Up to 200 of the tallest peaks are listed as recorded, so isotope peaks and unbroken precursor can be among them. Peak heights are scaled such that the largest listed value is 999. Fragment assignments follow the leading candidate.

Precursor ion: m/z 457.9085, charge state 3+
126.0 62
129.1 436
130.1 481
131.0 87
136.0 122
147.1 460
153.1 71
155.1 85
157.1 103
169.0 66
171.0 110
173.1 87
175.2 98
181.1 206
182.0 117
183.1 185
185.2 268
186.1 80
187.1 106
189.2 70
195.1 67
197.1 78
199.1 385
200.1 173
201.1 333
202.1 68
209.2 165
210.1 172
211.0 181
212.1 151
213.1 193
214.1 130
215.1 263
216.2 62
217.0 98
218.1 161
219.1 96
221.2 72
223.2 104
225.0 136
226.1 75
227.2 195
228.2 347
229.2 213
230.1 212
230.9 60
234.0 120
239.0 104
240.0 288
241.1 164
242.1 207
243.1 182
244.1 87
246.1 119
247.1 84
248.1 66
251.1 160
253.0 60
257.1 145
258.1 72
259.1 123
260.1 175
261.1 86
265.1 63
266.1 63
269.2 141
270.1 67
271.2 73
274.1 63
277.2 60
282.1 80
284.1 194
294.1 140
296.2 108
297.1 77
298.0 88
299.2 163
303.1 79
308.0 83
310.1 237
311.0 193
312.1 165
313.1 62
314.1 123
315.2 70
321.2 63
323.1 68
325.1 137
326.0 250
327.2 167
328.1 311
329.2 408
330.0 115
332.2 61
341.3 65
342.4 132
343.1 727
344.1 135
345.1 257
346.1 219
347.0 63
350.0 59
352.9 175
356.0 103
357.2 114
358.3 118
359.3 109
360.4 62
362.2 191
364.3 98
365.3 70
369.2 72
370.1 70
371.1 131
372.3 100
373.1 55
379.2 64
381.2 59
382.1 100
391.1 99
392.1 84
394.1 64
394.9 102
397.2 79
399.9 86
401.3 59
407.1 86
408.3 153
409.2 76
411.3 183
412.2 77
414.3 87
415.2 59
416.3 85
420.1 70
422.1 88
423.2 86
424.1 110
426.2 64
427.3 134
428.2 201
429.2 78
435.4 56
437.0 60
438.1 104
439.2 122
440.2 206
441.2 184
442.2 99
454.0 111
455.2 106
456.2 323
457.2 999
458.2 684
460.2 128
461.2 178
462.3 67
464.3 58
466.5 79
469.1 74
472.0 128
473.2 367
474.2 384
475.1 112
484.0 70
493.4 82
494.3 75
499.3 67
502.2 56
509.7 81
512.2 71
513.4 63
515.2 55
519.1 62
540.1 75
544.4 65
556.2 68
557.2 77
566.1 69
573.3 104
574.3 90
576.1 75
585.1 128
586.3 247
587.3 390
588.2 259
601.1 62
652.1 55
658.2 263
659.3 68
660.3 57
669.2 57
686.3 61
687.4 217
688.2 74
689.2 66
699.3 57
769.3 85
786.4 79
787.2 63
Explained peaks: y1+ +K 147.1, y2+ +Y 310.1, y4+ +EF 586.3, b1+ +[+42.0106]-S 130.1, b3+ +KS 345.1, b5+ +LE 587.3, b7+ +AK 786.4, y1-H2O+ 129.1, b4-H2O+ or y3-NH3+ 440.2, imm. Y 136.0
Call: [+42.0106]-SKSLEAKEFYK
Posterior probability: 0.75
Not ruled out: SK[+42.0106]SLEAKEFYK (prob. 0.20)
Observed mass: 1370.704 Da

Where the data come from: Sample: Rattus norvegicus. Experimental condition: strain: Sprague Dawley; material: ventral tegmental area tissue; extract: RIPA lysate, SDS-PAGE in-gel trypsin digest. Instrument: Orbitrap Fusion Lumos. Fragments were measured at unit resolution, so match them within 0.5 m/z.